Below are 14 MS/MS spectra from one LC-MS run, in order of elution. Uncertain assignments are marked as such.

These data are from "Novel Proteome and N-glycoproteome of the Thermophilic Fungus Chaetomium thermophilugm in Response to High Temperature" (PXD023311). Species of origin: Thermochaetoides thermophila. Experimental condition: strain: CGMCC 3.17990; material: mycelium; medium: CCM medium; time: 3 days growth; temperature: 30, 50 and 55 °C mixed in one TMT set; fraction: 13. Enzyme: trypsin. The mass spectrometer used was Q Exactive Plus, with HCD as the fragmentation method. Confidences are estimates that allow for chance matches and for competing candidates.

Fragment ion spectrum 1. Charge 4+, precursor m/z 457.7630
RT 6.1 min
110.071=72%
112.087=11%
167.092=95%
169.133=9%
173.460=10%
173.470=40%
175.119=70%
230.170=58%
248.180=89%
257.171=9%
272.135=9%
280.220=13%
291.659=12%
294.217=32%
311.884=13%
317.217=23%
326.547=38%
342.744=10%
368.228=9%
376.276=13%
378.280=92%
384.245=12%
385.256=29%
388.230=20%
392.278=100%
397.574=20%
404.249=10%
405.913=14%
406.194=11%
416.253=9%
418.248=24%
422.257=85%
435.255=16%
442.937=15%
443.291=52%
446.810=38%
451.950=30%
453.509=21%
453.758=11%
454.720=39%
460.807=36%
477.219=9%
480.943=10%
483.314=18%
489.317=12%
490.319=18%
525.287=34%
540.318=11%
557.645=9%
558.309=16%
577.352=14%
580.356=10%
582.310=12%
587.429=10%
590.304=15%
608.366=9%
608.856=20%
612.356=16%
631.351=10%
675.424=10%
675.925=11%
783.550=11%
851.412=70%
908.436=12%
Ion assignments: {"175.119": "y1", "388.230": "y3", "582.310": "y4", "291.659": "y4²⁺", "406.194": "y6²⁺", "908.436": "y7", "454.720": "y7²⁺", "587.429": "b1", "294.217": "b1²⁺", "342.744": "b2²⁺", "783.550": "b3", "392.278": "b3²⁺", "460.807": "b4²⁺", "480.943": "b8³⁺", "272.135": "y2-NH3", "453.509": "parent-NH3⁴⁺", "110.071": "Imm-H", "112.087": "Imm-R-NH3", "230.170": "tag ion", "453.758": "parent-NH3⁴⁺+i"}
Proposed sequence: [TMT6plex]-K[TMT6plex]PVHPNDH[Carbamidomethyl]VNR
Posterior probability: 0.70

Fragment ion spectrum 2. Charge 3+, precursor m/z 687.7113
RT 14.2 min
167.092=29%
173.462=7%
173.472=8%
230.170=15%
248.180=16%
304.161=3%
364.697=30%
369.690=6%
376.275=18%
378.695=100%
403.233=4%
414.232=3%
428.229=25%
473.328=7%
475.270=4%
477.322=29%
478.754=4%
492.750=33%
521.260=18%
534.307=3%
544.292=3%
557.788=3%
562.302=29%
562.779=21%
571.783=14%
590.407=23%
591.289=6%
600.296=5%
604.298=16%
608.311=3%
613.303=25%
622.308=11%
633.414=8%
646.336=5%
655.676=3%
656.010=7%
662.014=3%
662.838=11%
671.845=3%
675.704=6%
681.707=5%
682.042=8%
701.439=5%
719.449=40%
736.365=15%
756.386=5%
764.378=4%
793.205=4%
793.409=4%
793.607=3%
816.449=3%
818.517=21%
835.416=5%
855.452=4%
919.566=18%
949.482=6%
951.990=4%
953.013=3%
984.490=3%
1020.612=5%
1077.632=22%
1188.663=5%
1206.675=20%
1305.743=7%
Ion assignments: {"376.275": "y1", "477.322": "y2", "590.407": "y3", "719.449": "y4", "818.517": "y5", "919.566": "y6", "1020.612": "y7", "1077.632": "y8", "1206.675": "y9", "1305.743": "y10", "475.270": "b3", "562.302": "b4", "756.386": "b5", "378.695": "b5²⁺", "855.452": "b6", "428.229": "b6²⁺", "984.490": "b7", "492.750": "b7²⁺", "521.260": "b8²⁺", "571.783": "b9²⁺", "622.308": "b10²⁺", "671.845": "b11²⁺", "736.365": "b12²⁺", "701.439": "y4-H2O", "1188.663": "y9-H2O", "544.292": "b4-H2O", "369.690": "b5-H2O²⁺", "562.779": "b9-H2O²⁺", "613.303": "b10-H2O²⁺", "662.838": "b11-H2O²⁺", "534.307": "a4", "681.707": "parent-H2O³⁺", "682.042": "parent-NH3³⁺", "230.170": "tag ion"}
Proposed sequence: [TMT6plex]-ASSSH[Carbamidomethyl]VEGTTVELTK[TMT6plex]
Posterior probability: 0.90
Molecular formula: C82[13C]8H151N21[15N]2O31
Mass error: -1.7 ppm
Share of listed intensity explained: 73%
Residues whose order the peaks leave open: A1-S3

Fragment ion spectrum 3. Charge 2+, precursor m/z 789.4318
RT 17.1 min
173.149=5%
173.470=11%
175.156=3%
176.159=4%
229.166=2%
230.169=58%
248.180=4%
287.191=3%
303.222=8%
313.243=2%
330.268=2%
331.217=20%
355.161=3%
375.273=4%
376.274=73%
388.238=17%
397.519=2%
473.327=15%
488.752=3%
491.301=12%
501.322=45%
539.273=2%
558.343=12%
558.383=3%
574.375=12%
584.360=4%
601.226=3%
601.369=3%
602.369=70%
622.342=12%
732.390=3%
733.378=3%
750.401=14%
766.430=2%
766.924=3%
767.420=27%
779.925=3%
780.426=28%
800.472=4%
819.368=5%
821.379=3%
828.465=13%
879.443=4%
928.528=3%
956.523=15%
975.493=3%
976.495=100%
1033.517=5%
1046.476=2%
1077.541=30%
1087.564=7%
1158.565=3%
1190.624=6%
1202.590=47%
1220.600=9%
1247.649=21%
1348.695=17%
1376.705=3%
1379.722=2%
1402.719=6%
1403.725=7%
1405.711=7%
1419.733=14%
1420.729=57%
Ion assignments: {"376.274": "y1", "491.301": "y2", "622.342": "y3", "750.401": "y4", "879.443": "y5", "976.495": "y6", "488.752": "y6²⁺", "1077.541": "y7", "539.273": "y7²⁺", "1190.624": "y8", "1247.649": "y9", "331.217": "b1", "388.238": "b2", "501.322": "b3", "602.369": "b4", "828.465": "b6", "956.523": "b7", "1087.564": "b8", "1202.590": "b9", "732.390": "y4-H2O", "733.378": "y4-NH3", "584.360": "b4-H2O", "303.222": "a1", "473.327": "a3", "574.375": "a4", "800.472": "a6", "928.528": "a7", "780.426": "parent-H2O²⁺", "355.161": "int. PEQ", "601.226": "int. PEQMD", "230.169": "tag ion"}
Proposed sequence: [TMT6plex]-TGLTPEQMDK[TMT6plex]
Posterior probability: 0.99
Molecular formula: C62[13C]8H118N14[15N]2O22S
Mass error: -2.9 ppm
Share of listed intensity explained: 73%
Specificity: one end was not made by the enzyme
Residues whose order the peaks leave open: none

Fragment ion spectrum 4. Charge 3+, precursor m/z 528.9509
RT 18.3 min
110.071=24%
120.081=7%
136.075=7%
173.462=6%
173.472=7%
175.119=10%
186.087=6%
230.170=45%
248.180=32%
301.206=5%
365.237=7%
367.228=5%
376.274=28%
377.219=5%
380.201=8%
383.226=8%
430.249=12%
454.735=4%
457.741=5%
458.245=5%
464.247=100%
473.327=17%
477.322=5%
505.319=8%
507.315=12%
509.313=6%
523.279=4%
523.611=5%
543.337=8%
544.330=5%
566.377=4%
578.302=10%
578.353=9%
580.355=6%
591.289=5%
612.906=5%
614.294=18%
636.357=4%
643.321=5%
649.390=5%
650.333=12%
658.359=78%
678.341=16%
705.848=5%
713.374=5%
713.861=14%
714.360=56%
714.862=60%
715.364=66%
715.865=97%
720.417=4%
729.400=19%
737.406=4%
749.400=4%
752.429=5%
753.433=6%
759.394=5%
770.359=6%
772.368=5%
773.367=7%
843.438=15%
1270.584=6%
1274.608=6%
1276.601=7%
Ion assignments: -
Proposed sequence: unknown

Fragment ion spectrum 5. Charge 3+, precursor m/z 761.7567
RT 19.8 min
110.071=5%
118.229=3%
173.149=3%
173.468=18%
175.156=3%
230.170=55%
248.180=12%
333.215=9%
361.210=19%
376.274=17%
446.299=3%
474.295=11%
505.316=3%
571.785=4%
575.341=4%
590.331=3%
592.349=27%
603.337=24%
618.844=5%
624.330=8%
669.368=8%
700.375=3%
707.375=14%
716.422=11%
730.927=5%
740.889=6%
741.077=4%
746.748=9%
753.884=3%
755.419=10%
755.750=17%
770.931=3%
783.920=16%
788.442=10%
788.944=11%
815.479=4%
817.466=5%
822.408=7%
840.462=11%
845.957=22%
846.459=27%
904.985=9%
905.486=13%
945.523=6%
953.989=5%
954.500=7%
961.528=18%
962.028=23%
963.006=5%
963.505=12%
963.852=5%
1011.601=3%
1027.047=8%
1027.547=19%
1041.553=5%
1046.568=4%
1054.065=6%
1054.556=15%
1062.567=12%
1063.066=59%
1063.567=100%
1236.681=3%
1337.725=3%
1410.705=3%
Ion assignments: {"376.274": "y1", "505.316": "y2", "592.349": "y3", "707.375": "y4", "822.408": "y5", "590.331": "y6²⁺", "1236.681": "y7", "618.844": "y7²⁺", "1337.725": "y8", "669.368": "y8²⁺", "783.920": "y10²⁺", "840.462": "y11²⁺", "904.985": "y12²⁺", "961.528": "y13²⁺", "361.210": "b1", "474.295": "b2", "603.337": "b3", "716.422": "b4", "817.466": "b5", "945.523": "b6", "1046.568": "b7", "730.927": "b9²⁺", "788.442": "b10²⁺", "845.957": "b11²⁺", "953.989": "b13²⁺", "333.215": "a1", "446.299": "a2", "575.341": "a3", "755.419": "parent-H2O³⁺", "755.750": "parent-NH3³⁺", "230.170": "tag ion", "788.944": "b10²⁺+i", "846.459": "b11²⁺+i", "905.486": "y12²⁺+i", "962.028": "y13²⁺+i"}
Proposed sequence: [TMT6plex]-MLEITQTGK[TMT6plex]DDSEK[TMT6plex] isolated at M+1
Posterior probability: 0.99
Molecular formula: C89[13C]12H171N20[15N]3O33S
Share of listed intensity explained: 56%
Residues whose order the peaks leave open: none

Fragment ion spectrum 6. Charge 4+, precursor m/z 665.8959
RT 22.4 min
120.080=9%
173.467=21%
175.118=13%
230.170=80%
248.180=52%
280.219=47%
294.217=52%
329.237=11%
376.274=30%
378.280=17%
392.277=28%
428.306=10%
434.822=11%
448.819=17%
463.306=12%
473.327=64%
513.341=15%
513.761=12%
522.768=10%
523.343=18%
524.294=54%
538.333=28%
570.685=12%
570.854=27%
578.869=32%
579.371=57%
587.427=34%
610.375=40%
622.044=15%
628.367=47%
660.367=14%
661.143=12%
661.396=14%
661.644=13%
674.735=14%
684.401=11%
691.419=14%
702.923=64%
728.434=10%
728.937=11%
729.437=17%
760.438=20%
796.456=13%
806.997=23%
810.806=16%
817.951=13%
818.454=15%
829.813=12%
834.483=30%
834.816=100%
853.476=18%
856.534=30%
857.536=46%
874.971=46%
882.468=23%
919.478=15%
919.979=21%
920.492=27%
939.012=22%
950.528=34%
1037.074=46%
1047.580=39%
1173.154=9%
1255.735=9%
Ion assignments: {"376.274": "y1", "523.343": "y2", "610.375": "y3", "796.456": "y4", "853.476": "y5", "950.528": "y6", "1047.580": "y7", "524.294": "y7²⁺", "702.923": "y8²⁺", "760.438": "y9²⁺", "817.951": "y10²⁺", "882.468": "y11²⁺", "939.012": "y12²⁺", "1037.074": "y14²⁺", "587.427": "b1", "294.217": "b1²⁺", "392.277": "b3²⁺", "448.819": "b4²⁺", "513.341": "b5²⁺", "570.854": "b6²⁺", "1255.735": "b7", "628.367": "b7²⁺", "806.997": "b8²⁺", "538.333": "b8³⁺", "570.685": "b9³⁺", "622.044": "b11³⁺", "661.143": "parent-H2O⁴⁺", "120.080": "Imm-F", "230.170": "tag ion", "661.396": "parent-H2O⁴⁺+i", "661.644": "parent-H2O⁴⁺+2i", "818.454": "y10²⁺+i"}
Proposed sequence: [TMT6plex]-K[TMT6plex]PVIEDDK[TMT6plex]PPGWSFK[TMT6plex] isolated at M+1
Posterior probability: 0.99
Molecular formula: C114[13C]16H203N23[15N]4O31
Share of listed intensity explained: 52%
Residues whose order the peaks leave open: P2-V3

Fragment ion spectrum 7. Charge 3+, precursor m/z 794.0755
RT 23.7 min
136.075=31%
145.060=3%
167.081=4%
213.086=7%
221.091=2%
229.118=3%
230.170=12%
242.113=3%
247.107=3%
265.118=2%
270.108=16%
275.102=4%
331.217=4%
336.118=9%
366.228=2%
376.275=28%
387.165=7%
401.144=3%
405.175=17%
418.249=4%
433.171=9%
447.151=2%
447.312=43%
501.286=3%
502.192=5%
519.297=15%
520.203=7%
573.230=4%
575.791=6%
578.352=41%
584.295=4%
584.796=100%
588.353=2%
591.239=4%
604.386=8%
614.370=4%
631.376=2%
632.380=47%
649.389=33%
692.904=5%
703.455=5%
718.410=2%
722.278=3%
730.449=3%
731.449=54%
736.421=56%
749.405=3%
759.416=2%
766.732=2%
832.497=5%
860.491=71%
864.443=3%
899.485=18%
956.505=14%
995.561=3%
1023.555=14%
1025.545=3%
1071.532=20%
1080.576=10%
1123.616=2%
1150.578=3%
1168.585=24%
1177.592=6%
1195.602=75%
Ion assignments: {"376.275": "y1", "447.312": "y2", "578.352": "y3", "649.389": "y4", "736.421": "y5", "899.485": "y6", "956.505": "y7", "331.217": "b1", "418.249": "b2", "519.297": "b3", "632.380": "b4", "731.449": "b5", "860.491": "b6", "1023.555": "b7", "1080.576": "b8", "1195.602": "b9", "631.376": "y4-H2O", "718.410": "y5-H2O", "501.286": "b3-H2O", "614.370": "b4-H2O", "1177.592": "b9-H2O", "604.386": "a4", "703.455": "a5", "832.497": "a6", "995.561": "a7", "221.091": "int. YG", "229.118": "int. VE", "336.118": "int. YGD", "136.075": "Imm-Y", "230.170": "tag ion"}
Proposed sequence: [TMT6plex]-TSTLVEYGDP[Oxidation]NGYSAMAK[TMT6plex] isolated at M+2
Posterior probability: 0.90
Molecular formula: C98[13C]8H166N22[15N]2O35S
Share of listed intensity explained: 68%
Residues whose order the peaks leave open: P10-N11

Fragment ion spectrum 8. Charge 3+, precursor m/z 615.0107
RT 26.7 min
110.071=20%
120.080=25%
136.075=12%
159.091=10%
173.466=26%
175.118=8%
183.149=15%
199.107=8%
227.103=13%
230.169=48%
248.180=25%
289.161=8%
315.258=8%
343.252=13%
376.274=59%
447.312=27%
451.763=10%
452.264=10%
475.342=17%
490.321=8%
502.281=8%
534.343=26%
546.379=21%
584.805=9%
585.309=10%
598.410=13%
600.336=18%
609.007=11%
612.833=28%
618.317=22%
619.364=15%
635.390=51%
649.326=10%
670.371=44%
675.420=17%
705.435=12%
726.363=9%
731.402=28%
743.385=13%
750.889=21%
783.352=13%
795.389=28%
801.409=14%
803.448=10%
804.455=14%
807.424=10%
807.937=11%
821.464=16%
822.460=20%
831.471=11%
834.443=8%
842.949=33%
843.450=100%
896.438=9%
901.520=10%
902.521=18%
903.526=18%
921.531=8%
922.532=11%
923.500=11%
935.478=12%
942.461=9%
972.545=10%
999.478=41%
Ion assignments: {"376.274": "y1", "475.342": "y2", "546.379": "y3", "675.420": "y4", "923.500": "y6", "612.833": "y9²⁺", "750.889": "y11²⁺", "343.252": "b1", "490.321": "b2", "619.364": "b3", "821.464": "b5", "803.448": "b5-H2O", "902.521": "b6-H2O", "315.258": "a1", "609.007": "parent-H2O³⁺", "120.080": "Imm-F", "230.169": "tag ion", "903.526": "b6-H2O+i"}
Proposed sequence: [TMT6plex]-LFETTVPEEAVK[TMT6plex] and a sodium ion in place of a proton (+21.982 Da), position not fixed by the fragments
Posterior probability: 0.90

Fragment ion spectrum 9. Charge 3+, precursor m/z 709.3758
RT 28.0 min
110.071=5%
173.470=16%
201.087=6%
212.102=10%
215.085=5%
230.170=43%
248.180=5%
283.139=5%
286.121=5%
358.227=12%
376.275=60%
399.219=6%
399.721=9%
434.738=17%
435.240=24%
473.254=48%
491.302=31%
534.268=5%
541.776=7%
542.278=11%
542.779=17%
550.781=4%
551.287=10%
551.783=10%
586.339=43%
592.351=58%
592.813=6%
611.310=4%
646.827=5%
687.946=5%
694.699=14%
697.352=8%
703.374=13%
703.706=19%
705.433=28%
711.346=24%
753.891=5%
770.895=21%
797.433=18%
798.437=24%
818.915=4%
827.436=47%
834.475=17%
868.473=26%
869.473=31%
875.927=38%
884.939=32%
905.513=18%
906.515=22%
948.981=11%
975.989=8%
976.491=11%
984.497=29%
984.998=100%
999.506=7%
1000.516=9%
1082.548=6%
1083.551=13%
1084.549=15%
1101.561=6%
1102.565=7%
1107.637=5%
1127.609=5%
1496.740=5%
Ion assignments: -
Proposed sequence: unknown

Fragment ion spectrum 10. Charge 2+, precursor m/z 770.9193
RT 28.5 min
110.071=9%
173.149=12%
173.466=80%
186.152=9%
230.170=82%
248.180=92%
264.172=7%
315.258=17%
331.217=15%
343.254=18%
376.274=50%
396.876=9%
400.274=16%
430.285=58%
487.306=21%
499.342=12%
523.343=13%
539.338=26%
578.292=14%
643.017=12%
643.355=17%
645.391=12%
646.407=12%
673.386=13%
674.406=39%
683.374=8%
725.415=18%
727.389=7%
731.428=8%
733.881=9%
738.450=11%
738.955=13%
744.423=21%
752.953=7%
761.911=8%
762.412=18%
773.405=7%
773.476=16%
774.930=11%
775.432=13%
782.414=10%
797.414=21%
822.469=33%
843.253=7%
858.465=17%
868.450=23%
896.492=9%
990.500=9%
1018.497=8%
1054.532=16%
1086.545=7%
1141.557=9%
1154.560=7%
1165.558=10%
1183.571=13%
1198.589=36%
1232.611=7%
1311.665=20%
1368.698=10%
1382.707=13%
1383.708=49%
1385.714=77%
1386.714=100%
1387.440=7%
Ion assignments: {"376.274": "y1", "523.343": "y2", "683.374": "y3", "797.414": "y4", "868.450": "y5", "1054.532": "y6", "1141.557": "y7", "1198.589": "y8", "343.254": "b1", "400.274": "b2", "487.306": "b3", "673.386": "b4", "744.423": "b5", "858.465": "b6", "1018.497": "b7", "1165.558": "b8", "315.258": "a1", "645.391": "a4", "990.500": "a7", "761.911": "parent-H2O²⁺", "762.412": "parent-NH3²⁺", "230.170": "tag ion"}
Proposed sequence: [TMT6plex]-LGSWANC[Carbamidomethyl]FK[TMT6plex]
Posterior probability: 0.99
Molecular formula: C65[13C]8H111N15[15N]2O17S
Mass error: -2.2 ppm
Share of listed intensity explained: 33%
Specificity: one end was not made by the enzyme
Residues whose order the peaks leave open: none

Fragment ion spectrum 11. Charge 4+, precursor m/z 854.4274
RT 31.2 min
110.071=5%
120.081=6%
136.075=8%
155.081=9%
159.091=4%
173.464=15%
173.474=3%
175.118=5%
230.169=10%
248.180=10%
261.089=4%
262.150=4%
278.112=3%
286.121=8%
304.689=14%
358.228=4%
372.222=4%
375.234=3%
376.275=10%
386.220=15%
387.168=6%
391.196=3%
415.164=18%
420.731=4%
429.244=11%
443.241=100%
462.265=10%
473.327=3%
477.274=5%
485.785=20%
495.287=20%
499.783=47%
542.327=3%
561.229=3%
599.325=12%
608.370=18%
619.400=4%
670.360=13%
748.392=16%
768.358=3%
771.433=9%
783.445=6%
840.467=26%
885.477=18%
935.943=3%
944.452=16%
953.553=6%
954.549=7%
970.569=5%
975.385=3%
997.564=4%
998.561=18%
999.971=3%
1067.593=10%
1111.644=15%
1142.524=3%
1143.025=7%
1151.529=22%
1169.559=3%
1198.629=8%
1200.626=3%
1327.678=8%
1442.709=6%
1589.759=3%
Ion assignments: {"175.118": "y1", "262.150": "y2", "375.234": "y3", "462.265": "y4", "599.325": "y5", "670.360": "y6", "783.445": "y7", "840.467": "y8", "953.553": "y9", "477.274": "y9²⁺", "1067.593": "y10", "1198.629": "y11", "1327.678": "y12", "1442.709": "y13", "1589.759": "y14", "944.452": "y17²⁺", "1151.529": "y21²⁺", "358.228": "b1", "495.287": "b2", "608.370": "b3", "304.689": "b3²⁺", "771.433": "b4", "386.220": "b4²⁺", "885.477": "b5", "443.241": "b5²⁺", "998.561": "b6", "499.783": "b6²⁺", "1111.644": "b7", "935.943": "y17-NH3²⁺", "999.971": "y18-H2O²⁺", "1142.524": "y21-H2O²⁺", "1143.025": "y21-NH3²⁺", "970.569": "a6", "155.081": "int. PG", "261.089": "int. ME", "278.112": "int. YN", "286.121": "int. PGM", "391.196": "int. LYN", "415.164": "int. PGME", "561.229": "int. PSNFD", "110.071": "Imm-H", "120.081": "Imm-F", "136.075": "Imm-Y", "230.169": "tag ion", "954.549": "y9+i"}
Proposed sequence: [TMT6plex]-QHLYNLIPGMEPSNFDEMNLGLAHSLSR isolated at M+2
Posterior probability: 0.99
Molecular formula: C147[13C]4H235N40[15N]O45S2
Share of listed intensity explained: 81%
Residues whose order the peaks leave open: P8-E11, P12-N14

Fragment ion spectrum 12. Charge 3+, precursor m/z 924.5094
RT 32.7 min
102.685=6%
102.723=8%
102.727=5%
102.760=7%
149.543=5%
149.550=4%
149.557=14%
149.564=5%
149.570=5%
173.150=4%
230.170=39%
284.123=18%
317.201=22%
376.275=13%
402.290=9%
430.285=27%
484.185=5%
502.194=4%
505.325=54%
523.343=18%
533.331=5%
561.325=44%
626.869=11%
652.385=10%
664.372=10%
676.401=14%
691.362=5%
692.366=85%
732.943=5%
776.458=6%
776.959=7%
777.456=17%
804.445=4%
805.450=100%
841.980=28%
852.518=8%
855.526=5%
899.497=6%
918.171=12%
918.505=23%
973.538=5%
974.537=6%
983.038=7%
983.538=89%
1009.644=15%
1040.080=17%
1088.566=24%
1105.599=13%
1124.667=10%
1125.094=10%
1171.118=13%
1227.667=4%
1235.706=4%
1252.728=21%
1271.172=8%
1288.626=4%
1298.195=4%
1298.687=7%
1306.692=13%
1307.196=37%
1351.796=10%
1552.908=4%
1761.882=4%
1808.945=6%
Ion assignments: {"376.275": "y1", "523.343": "y2", "652.385": "y3", "1009.644": "y4", "505.325": "y4²⁺", "1124.667": "y5", "1252.728": "y6", "626.869": "y6²⁺", "1351.796": "y7", "676.401": "y7²⁺", "732.943": "y8²⁺", "776.458": "y9²⁺", "841.980": "y10²⁺", "899.497": "y11²⁺", "983.538": "y13²⁺", "1040.080": "y14²⁺", "1105.599": "y15²⁺", "1171.118": "y16²⁺", "1227.667": "y17²⁺", "317.201": "b1", "430.285": "b2", "561.325": "b3", "692.366": "b4", "805.450": "b5", "973.538": "b7", "1088.566": "b8", "1761.882": "b14", "1235.706": "y6-NH3", "974.537": "y13-H2O²⁺", "1288.626": "b10-H2O", "402.290": "a2", "533.331": "a3", "664.372": "a4", "777.456": "a5", "918.171": "parent-H2O³⁺", "918.505": "parent-NH3³⁺", "284.123": "int. PAD", "502.194": "int. PADMS", "230.170": "tag ion", "776.959": "y9²⁺+i"}
Proposed sequence: [TMT6plex]-SLMMLPADMSLVQDK[TMT6plex]EFK[TMT6plex] isolated at M+1
Posterior probability: 0.99
Molecular formula: C115[13C]12H211N24[15N]3O34S3
Share of listed intensity explained: 82%
Residues whose order the peaks leave open: P6-A7

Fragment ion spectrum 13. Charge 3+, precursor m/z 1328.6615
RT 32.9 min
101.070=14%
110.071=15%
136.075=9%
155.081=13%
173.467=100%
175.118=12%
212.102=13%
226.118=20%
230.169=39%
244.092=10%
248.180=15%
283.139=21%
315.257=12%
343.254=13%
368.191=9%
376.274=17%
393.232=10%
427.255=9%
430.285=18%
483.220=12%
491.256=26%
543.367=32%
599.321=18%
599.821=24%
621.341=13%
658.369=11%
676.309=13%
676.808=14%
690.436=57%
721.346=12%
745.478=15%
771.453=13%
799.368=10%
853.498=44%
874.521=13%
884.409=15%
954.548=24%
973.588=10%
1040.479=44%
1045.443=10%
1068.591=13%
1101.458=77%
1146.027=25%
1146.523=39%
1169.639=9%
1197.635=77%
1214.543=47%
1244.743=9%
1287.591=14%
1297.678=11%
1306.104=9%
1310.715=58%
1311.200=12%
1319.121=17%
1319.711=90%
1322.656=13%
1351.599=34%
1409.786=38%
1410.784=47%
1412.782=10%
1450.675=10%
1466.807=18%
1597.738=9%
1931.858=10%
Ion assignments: {"175.118": "y1", "491.256": "y5", "721.346": "y7", "884.409": "y8", "1101.458": "y10", "1214.543": "y11", "1351.599": "y12", "676.309": "y12²⁺", "1450.675": "y13", "1597.738": "y14", "799.368": "y14²⁺", "1040.479": "y19²⁺", "1146.027": "y21²⁺", "343.254": "b1", "430.285": "b2", "543.367": "b3", "690.436": "b4", "853.498": "b5", "954.548": "b6", "1068.591": "b7", "1197.635": "b8", "1310.715": "b9", "1409.786": "b10", "1466.807": "b11", "315.257": "a1", "1169.639": "a8", "155.081": "int. GP", "212.102": "int. PN", "226.118": "int. PQ", "244.092": "int. NE", "283.139": "int. GPQ", "368.191": "int. NPGV", "483.220": "int. PGVND", "101.070": "Imm-Q", "110.071": "Imm-H", "136.075": "Imm-Y", "230.169": "tag ion", "676.808": "y12²⁺+i", "1146.523": "y21²⁺+i", "1410.784": "b10+i"}
Proposed sequence: [TMT6plex]-LSLFYTNEIVGPQPNPGVNDFVHIGC[Carbamidomethyl]YTEGTTGR isolated at M+2
Posterior probability: 0.75
Alternatives: [TMT6plex]-LSLFYTNEIVGPQPN[Deamidated]PGVNDFVHIGC[Carbamidomethyl]YTEGTTGR isolated at M+1 (0.15)
Either deamidation, or the instrument picked a heavier isotope.

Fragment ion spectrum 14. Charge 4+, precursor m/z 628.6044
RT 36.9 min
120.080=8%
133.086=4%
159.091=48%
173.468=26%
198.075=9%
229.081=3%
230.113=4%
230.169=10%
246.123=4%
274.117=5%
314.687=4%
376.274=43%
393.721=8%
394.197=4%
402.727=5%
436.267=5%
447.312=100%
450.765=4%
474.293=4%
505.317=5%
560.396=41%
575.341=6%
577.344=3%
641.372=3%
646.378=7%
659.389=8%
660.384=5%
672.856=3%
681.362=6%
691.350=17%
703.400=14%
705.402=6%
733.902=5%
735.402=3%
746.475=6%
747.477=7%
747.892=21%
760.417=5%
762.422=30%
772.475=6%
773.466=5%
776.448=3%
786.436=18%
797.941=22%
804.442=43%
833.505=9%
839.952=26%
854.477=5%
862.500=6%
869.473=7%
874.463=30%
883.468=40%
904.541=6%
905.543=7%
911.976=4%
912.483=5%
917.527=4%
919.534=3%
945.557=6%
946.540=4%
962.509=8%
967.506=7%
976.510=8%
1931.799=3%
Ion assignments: {"376.274": "y1", "447.312": "y2", "560.396": "y3", "746.475": "y4", "833.505": "y5", "904.541": "y6", "641.372": "y9²⁺", "705.402": "y10²⁺", "762.422": "y12²⁺", "797.941": "y13²⁺", "854.477": "y14²⁺", "474.293": "b2", "575.341": "b3", "646.378": "b4", "703.400": "b5", "804.442": "b6", "917.527": "b7", "786.436": "b6-H2O", "776.448": "a6", "230.113": "int. TAG", "246.123": "int. SW-CO", "274.117": "int. SW", "159.091": "Imm-W", "230.169": "tag ion"}
Proposed sequence: [TMT6plex]-MLTAGTLAGGQELLASWLAK[TMT6plex] with a sodium ion in place of a proton (+21.982 Da); the site is not settled
Posterior probability: 0.90